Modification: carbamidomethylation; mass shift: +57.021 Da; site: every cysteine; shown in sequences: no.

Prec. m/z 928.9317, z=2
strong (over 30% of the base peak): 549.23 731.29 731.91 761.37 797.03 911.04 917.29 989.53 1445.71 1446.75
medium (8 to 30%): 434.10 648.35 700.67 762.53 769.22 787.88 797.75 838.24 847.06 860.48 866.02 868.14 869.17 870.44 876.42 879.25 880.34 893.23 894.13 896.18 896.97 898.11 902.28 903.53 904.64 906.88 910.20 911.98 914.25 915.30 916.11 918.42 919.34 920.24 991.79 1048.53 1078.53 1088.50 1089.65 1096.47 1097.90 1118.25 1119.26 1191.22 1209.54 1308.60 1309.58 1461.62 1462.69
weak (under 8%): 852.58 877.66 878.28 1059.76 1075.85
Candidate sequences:
- TYMPEM[Oxidation]VEVLVDCVR (0.95)
Modifications: oxidation on M6
Chemical formula: C79H129N19O26S3
Mass error: -1.6 ppm
Matched intensity: 40%
Backbone bonds with an ion: 10 of 14
Neutral mass: 1855.849 Da
Order not fixed by the main ion series: P4-M6, C13-R15
Peak labels:
ion	m/z
y13^2	797.03
y12^2	731.29
y4	549.23
y6	761.37
y8	989.53
y12	1461.62
y9	1088.50
y5	648.35
b11	1308.60
y7	860.48
b11+i	1309.58
b9	1096.47
y9+i	1089.65
b9-H2O	1078.53
y6+i	762.53
y3	434.10
b10	1209.54
y12+i	1462.69
b6	769.22
y14^2	878.28

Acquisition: Enzyme used for proteolysis: trypsin. These are CID spectra. MS2 resolution: low (0.5 m/z tolerance).